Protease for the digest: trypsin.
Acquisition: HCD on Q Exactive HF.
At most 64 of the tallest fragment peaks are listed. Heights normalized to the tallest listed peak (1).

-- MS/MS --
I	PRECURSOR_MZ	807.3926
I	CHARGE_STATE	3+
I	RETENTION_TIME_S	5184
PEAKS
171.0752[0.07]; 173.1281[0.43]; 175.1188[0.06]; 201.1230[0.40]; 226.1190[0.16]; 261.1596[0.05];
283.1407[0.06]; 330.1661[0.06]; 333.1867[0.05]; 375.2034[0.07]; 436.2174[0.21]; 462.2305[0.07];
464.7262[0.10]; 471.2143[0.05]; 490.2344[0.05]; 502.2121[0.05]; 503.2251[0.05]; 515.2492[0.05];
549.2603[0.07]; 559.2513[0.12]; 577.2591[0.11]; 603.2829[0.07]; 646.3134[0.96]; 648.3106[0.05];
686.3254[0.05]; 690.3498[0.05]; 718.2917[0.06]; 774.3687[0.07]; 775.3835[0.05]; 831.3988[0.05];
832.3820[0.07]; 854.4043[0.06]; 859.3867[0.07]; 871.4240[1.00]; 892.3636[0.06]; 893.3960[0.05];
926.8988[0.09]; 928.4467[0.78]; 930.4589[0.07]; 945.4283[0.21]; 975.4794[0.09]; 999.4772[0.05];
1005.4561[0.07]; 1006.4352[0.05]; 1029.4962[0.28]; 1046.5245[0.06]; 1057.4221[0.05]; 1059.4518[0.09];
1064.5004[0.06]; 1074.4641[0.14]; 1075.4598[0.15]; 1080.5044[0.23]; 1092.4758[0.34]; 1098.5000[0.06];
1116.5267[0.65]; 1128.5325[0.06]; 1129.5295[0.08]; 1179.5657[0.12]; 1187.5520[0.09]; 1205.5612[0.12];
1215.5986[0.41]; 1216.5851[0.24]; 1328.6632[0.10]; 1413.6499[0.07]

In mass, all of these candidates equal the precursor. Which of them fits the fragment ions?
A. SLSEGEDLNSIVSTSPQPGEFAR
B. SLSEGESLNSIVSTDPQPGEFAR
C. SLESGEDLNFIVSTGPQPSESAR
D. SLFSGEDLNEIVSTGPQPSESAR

It's C: SLESGEDLNFIVSTGPQPSESAR. Matched b and y ions stand at 4 for A, 3 for B, 21 for C and 18 for D.

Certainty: firm
Peaks accounted for:
ion	m/z
y8	871.42
y6	646.31
y9	928.45
y11	1116.53
a2	173.13
y12	1215.60
b2	201.12
b10	1092.48
y10	1029.50
y8^2+	436.22
b9	945.43
internal PQ	226.12
b10-17	1075.46
b10-18	1074.46
b11	1205.56
y9^2+	464.73
y13	1328.66
b11-18	1187.55
y7	774.37
y4	462.23
internal LNF	375.20
y5	549.26
y8-17	854.40
y1	175.12
y11-18	1098.50
b3	330.17
b7	718.29
internal GPQ	283.14
y3	333.19
internal FI	261.16
y10^2+	515.25